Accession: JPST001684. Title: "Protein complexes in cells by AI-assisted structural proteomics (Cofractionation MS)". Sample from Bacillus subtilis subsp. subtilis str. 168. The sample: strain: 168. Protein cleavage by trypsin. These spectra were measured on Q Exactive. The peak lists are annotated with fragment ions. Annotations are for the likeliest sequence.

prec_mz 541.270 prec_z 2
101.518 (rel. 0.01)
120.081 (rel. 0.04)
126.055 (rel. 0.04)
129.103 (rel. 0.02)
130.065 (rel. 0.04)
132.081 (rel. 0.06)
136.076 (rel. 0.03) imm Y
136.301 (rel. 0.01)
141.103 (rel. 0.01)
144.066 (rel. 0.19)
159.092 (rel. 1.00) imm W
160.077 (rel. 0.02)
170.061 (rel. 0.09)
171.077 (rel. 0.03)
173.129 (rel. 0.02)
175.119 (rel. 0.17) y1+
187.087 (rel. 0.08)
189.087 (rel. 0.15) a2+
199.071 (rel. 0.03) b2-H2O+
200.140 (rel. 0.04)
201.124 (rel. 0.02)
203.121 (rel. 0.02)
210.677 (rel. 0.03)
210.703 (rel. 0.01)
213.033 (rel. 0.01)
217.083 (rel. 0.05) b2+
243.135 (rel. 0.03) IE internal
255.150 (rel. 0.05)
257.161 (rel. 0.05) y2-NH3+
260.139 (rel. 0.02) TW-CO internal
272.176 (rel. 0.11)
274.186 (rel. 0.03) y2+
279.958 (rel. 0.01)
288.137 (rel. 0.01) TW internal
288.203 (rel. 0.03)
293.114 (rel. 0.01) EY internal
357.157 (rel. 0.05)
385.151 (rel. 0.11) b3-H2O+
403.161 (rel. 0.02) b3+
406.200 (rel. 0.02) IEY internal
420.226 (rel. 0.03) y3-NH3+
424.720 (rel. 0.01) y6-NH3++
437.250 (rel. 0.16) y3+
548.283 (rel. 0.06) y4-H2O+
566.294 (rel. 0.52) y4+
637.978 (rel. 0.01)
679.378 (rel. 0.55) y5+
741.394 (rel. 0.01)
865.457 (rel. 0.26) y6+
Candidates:
1) DTWIEYVR - secure, 99%
Mods: none
Elemental formula: C50H72N12O15
Intensity explained: 76%
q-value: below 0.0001
From protein: 6-phosphogluconate dehydrogenase, NAD(+)-dependent, decarboxylating (gntZ, P12013)
Species: Bacillus subtilis
Observed mass: 1080.525 Da
Order not fixed by the main ion series: D1-T2